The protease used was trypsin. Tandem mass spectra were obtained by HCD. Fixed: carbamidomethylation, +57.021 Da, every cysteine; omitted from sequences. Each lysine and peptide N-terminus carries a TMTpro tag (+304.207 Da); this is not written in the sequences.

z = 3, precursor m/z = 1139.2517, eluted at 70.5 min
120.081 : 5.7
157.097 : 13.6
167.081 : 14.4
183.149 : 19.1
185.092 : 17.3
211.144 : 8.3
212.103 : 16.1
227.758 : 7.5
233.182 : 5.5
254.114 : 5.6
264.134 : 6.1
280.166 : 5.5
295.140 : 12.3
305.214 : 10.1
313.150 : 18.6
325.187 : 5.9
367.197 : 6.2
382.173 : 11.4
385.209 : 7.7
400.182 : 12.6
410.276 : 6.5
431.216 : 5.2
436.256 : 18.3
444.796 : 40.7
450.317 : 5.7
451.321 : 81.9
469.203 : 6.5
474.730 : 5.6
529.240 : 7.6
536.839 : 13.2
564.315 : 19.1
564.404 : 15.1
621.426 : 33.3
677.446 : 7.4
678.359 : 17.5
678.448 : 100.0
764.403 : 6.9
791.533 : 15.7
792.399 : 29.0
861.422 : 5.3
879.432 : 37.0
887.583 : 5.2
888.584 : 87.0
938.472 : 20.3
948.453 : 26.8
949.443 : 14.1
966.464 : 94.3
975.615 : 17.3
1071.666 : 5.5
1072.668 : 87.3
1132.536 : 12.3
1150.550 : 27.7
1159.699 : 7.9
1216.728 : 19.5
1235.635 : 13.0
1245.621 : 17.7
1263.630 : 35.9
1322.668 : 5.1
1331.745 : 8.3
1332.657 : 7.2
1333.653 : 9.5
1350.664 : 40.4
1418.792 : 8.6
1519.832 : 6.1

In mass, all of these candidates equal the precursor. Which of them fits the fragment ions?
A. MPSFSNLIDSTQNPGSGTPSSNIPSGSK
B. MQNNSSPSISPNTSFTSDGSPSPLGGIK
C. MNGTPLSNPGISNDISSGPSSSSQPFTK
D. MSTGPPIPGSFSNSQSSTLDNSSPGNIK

It is B, MQNNSSPSISPNTSFTSDGSPSPLGGIK. The b and y ions that match come to 2 for A, 24 for B, 2 for C and 5 for D.

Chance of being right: 99%
Labelled peaks: {"y4": 678.448, "b6": 966.464, "y8": 1072.668, "y6": 888.584, "y1": 451.321, "y6++": 444.796, "b10": 1350.664, "b5": 879.432, "b9": 1263.630, "y3": 621.426, "b4": 792.399, "b8": 1150.550, "b6-H2O": 948.453, "a6": 938.472, "y10": 1216.728, "b2": 564.315, "int PL-CO": 183.149, "int PNT": 313.150, "b1": 436.256, "b9-H2O": 1245.621, "b3": 678.359, "y7": 975.615, "int SP": 185.092, "int PN": 212.103, "y5": 791.533, "y2": 564.404, "int SP-H2O": 167.081, "b6-NH3": 949.443, "int SP-CO": 157.097, "y8++": 536.839, "a9": 1235.635, "int SPNT": 400.182, "int PNT-H2O": 295.140, "b8-H2O": 1132.536, "intact tag": 305.214, "b10-H2O isotope": 1333.653, "y12": 1418.792, "int PL": 211.144, "y11": 1331.745, "y9": 1159.699, "int SPSI": 385.209, "b10-H2O": 1332.657, "a4": 764.403, "y13": 1519.832, "int PLGG": 325.187, "imm(F)": 120.081, "b5-H2O": 861.422, "a10": 1322.668}